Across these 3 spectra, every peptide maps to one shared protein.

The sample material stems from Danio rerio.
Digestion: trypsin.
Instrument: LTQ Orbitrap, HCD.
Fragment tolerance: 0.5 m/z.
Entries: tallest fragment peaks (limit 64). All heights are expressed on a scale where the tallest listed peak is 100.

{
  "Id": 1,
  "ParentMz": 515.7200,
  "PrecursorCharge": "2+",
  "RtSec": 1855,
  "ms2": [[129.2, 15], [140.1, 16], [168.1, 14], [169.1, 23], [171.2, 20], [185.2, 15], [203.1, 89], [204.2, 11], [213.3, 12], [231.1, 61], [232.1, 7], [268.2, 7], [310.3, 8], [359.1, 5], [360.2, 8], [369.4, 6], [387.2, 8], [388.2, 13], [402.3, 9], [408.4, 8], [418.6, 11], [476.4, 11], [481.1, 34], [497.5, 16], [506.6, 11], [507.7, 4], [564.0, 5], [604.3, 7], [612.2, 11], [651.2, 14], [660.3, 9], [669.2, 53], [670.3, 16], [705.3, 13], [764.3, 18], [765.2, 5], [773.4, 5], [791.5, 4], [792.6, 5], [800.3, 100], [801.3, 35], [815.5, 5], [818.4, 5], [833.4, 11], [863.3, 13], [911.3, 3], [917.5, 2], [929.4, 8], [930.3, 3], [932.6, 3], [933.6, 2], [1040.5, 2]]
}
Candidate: TEMGMGNYK
Probability correct: 99%
Alternative assignments: -
Fragment matches: 310.3 is y2, 481.1 is y4, 612.2 is y5, 669.2 is y6, 800.3 is y7, 929.4 is y8, 231.1 is b2, 129.2 is y1-H2O, 911.3 is y8-H2O, 203.1 is a2, 506.6 is prec-H2O²⁺, 670.3 is y6+i, 801.3 is y7+i, 930.3 is y8+i

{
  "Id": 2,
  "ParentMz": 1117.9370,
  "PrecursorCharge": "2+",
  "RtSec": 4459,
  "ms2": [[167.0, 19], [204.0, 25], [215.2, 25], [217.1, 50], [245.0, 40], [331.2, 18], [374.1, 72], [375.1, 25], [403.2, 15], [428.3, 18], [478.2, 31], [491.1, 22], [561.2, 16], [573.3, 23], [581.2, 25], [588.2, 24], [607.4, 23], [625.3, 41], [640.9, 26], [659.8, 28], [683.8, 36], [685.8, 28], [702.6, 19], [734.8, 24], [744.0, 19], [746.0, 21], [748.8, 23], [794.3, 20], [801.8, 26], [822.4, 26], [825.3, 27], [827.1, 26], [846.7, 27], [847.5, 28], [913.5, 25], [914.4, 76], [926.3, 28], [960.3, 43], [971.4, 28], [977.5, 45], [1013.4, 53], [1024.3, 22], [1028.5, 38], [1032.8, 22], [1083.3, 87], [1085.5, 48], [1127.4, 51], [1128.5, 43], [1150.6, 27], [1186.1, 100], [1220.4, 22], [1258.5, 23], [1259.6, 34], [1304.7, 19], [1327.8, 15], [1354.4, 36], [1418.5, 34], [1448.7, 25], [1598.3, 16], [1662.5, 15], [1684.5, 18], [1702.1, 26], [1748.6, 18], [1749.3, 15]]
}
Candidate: MIEISNEC[Carbamidomethyl]MNVC[Carbamidomethyl]EM[Oxidation]GMDR
Probability correct: 90%
Alternative assignments: MIEISNEC[Carbamidomethyl]MNVC[Carbamidomethyl]EMGM[Oxidation]DR, 10%
The doubt is over which residue is modified.
Fragment matches, assuming the first: 478.2 is y4, 625.3 is y5, 914.4 is y7, 1013.4 is y8, 1127.4 is y9, 1258.5 is y10, 1418.5 is y11, 1748.6 is y14, 245.0 is b2, 374.1 is b3, 977.5 is b8, 403.2 is y3-H2O, 822.4 is y13-H2O²⁺, 217.1 is a2, 375.1 is b3+i, 1128.5 is y9+i

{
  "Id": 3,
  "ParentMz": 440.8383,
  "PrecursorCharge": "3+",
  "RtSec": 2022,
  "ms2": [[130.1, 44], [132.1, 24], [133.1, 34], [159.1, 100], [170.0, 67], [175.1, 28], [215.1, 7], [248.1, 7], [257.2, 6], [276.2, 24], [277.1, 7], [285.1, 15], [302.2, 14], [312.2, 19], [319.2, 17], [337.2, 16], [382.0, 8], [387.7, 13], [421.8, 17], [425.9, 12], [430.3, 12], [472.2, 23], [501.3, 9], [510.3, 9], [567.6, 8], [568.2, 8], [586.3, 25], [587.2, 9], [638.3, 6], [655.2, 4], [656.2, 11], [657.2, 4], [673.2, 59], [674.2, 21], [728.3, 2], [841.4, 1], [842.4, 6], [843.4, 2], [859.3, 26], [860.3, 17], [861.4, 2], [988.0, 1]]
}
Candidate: WDC[Carbamidomethyl]WSNC[Carbamidomethyl]HR
Probability correct: 99%
Alternative assignments: -
Fragment matches: 175.1 is y1, 312.2 is y2, 472.2 is y3, 586.3 is y4, 673.2 is y5, 337.2 is y5²⁺, 859.3 is y6, 430.3 is y6²⁺, 510.3 is y7²⁺, 567.6 is y8²⁺, 302.2 is b2, 655.2 is y5-H2O, 656.2 is y5-NH3, 842.4 is y6-NH3, 501.3 is y7-H2O²⁺, 159.1 is immonium W, 587.2 is y4+i, 657.2 is y5-NH3+i, 674.2 is y5+i, 843.4 is y6-NH3+i, 860.3 is y6+i

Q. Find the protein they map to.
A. Crystallin, beta B1,-like 2 (crybb1l2, A7E2K5).

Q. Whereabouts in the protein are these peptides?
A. TEMGMGNYK (25-33), MIEISNECMNVCEMGMDR (46-63), WDCWSNCHR (97-105).

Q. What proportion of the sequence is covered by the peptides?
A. The sequence coverage is 36 of 221 residues, equal to 16%.